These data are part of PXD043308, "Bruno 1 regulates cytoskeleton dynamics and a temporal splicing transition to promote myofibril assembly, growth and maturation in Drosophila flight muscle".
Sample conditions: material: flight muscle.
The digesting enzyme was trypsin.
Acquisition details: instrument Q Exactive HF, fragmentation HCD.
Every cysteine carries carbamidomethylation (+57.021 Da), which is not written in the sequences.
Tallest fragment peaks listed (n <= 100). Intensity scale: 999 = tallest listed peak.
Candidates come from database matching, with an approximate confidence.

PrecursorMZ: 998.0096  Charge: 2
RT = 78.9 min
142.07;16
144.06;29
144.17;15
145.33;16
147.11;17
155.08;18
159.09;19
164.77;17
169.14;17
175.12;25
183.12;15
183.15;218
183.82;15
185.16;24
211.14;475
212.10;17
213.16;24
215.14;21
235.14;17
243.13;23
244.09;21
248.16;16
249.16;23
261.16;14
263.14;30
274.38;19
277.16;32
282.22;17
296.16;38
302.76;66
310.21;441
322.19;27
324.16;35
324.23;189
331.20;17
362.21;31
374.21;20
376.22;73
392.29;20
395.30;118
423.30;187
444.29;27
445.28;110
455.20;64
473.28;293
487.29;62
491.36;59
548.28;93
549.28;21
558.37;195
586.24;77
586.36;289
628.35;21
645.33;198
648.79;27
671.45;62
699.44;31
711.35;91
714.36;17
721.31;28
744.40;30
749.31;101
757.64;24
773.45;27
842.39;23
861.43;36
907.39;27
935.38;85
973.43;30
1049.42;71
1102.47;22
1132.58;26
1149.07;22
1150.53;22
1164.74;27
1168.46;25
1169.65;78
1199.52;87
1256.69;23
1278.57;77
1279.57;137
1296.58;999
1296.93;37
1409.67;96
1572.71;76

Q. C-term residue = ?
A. Lysine, i.e. K.

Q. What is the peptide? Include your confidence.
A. IPLVYLPPEMMYWNTK [near certain]

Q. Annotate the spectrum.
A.
y10	1296.58
b2	211.14
PLV internal	310.21
PLVY internal	473.28
b5	586.36
a2	183.15
a5	558.37
b3	324.23
b4	423.30
a4	395.30
PPEMMY internal	749.31
y11	1409.67
y4	548.28
y5	711.35
y9	1199.52
y10-H2O	1278.57
PPEMM internal	586.24
y12	1572.71
LVY internal	376.22
PPEM internal	455.20
a6	671.45
PPE internal	324.16
YL internal	277.16
y3	362.21
b6	699.44
y7	973.43
VY internal	263.14
y10(2+)	648.79
LV-CO internal	185.16
LV internal	213.16
y6	842.39
YL-CO internal	249.16
y8	1102.47
immonium W	159.09
VY-CO internal	235.14
y1	147.11
y2	248.16

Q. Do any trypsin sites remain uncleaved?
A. No.

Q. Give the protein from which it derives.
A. Lipid storage droplets surface-binding protein 1 (Lsd-1, Q9VCI3), residues 92 to 107 (not unique: other genes encoding it, 1).